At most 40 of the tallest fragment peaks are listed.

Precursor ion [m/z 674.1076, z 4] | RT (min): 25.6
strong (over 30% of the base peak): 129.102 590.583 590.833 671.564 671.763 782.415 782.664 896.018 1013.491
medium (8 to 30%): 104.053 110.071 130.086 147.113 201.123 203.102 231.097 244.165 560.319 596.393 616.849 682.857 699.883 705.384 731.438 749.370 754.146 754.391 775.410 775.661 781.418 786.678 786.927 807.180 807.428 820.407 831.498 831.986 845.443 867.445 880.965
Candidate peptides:
1) LKKIDREEESLGYQAIAGGFQGQR [very likely, 90%]
Mass error: +3.0 ppm; Matched intensity: 11%; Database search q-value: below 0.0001; Species: Akkermansia muciniphila; Precursor neutral mass: 2692.401 Da; Residues whose order the peaks leave open: L1-G12, G18-R24
Marked peaks: b12^2+ at 699.883, y7 at 749.370, b13^2+ at 781.418, y8 at 820.407, b14^2+ at 845.443, b15^2+ at 880.965

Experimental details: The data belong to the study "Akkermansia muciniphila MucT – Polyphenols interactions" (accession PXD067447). Derived from Akkermansia muciniphila ATCC BAA-835. Sample conditions: strain: MucT (ATCC BAA-835); material: cells; medium: basal medium; treatment: vehicle control; time: 21 h. Protease used: trypsin. MS/MS on Orbitrap Exploris 480, fragmentation by HCD.